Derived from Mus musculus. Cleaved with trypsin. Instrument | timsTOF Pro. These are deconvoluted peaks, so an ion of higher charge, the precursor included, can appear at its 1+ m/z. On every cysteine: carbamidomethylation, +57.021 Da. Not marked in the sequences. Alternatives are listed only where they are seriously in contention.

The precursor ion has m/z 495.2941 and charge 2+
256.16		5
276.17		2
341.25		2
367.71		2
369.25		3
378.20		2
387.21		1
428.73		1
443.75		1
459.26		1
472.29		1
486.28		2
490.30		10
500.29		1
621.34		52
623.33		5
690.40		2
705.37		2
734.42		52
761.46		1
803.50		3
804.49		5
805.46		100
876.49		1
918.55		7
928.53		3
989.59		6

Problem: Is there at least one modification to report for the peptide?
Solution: Yes, list hydroxyisobutyrylation on K6.

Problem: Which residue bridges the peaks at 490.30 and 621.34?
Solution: Observed 131.04, residue mass 131.04, matched to methionine (M).

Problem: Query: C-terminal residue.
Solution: Residue: arginine (R).

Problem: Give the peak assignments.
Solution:
ion	m/z
y2 +TR	276.17
y3 +K(+86.04)	490.30
y4 +M	621.34
y5 +L	734.42
y5²⁺	367.71
y6 +A	805.46
y7 +L	918.55
b3 +ALA	256.16
b4 +L	369.25
b5 +M	500.29
a4	341.25
a5	472.29
precursor-H2O²⁺	486.28
precursor	989.59
internal LMK(+86.04)	459.26

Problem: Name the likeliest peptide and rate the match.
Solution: ALALMK(+86.04)TR 90%